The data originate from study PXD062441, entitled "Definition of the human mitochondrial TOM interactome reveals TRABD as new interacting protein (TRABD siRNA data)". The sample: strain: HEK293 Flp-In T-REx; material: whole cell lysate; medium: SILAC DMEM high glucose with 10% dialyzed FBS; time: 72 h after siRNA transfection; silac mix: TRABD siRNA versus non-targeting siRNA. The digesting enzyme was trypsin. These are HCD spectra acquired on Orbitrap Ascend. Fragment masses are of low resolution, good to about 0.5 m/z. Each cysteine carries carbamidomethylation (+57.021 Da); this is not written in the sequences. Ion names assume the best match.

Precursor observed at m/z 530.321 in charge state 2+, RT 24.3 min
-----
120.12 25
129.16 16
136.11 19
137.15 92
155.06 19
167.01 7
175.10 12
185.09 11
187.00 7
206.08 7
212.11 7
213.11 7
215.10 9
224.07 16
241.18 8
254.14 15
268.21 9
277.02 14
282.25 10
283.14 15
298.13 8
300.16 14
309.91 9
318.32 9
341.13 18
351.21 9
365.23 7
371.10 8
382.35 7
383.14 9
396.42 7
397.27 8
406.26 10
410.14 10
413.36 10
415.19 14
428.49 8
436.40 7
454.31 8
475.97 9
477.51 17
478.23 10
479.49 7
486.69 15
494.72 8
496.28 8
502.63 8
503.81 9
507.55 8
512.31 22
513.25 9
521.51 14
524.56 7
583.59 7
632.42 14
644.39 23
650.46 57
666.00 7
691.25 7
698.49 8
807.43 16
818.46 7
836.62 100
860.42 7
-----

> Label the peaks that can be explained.
137.15 is y1-H2O | 155.06 is y1 | 206.08 is b2-H2O | 224.07 is b2 | 254.14 is y2 | 341.13 is y3 | 410.14 is b4 | 454.31 is y4 | 521.51 is p-H2O++ | 650.46 is y6 | 818.46 is y8-H2O | 836.62 is y8

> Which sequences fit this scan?
SK(+8)GEPVISVK(+8)
Probability correct: 0.99

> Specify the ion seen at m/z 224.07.
At m/z 224.07 the ion is b2, which denotes the first 2 residues (SK), charge 1+.

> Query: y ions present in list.
y1, y2, y3, y4, y6 and y8.

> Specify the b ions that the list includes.
b2 and b4.

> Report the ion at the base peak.
m/z 836.62 is identified as y8, representing the last 8 residues (GEPVISVK), charge 1+.